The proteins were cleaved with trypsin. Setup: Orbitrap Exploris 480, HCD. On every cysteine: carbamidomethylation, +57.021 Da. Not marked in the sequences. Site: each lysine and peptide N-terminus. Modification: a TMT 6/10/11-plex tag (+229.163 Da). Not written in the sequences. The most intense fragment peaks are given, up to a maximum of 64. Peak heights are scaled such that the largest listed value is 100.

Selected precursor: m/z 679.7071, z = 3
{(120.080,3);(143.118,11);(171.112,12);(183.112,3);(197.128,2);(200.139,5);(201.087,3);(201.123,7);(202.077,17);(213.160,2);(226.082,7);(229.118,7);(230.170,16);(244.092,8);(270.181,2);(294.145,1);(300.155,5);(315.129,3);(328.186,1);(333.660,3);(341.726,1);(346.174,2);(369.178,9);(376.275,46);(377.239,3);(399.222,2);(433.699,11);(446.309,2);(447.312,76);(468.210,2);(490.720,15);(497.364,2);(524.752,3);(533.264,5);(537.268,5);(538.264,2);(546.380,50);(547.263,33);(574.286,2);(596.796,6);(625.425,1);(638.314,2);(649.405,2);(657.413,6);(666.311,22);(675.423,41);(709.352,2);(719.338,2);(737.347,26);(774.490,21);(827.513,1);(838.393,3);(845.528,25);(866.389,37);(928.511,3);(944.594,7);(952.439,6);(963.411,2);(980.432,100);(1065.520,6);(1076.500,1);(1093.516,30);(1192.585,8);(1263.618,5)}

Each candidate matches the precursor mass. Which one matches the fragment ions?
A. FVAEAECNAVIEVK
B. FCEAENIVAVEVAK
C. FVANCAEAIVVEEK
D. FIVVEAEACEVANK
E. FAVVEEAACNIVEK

Answer: B

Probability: 99%
Explained peaks:
ion	m/z
imm F	120.080
int(VA-CO)	143.118
int(VA)	171.112
int(EA)	201.087
int(VE-CO)	201.123
int(IV)	213.160
int(EN-H2O)	226.082
int(VE)	229.118
tag ion	230.170
int(EN)	244.092
int(VAV)	270.181
int(AVE)	300.155
int(AEN)	315.129
int(VEV)	328.186
y1	376.275
b1	377.239
int(VAVE)	399.222
y2	447.312
b2	537.268
y3	546.380
a3	638.314
y4-H2O	657.413
b3	666.311
y4	675.423
a4	709.352
b4-H2O	719.338
b4	737.347
y5	774.490
y6-H2O	827.513
a5	838.393
y6	845.528
b5	866.389
y7	944.594
a6	952.439
b6-NH3	963.411
b6	980.432
a7	1065.520
b7-NH3	1076.500
b7	1093.516
b8	1192.585
b9	1263.618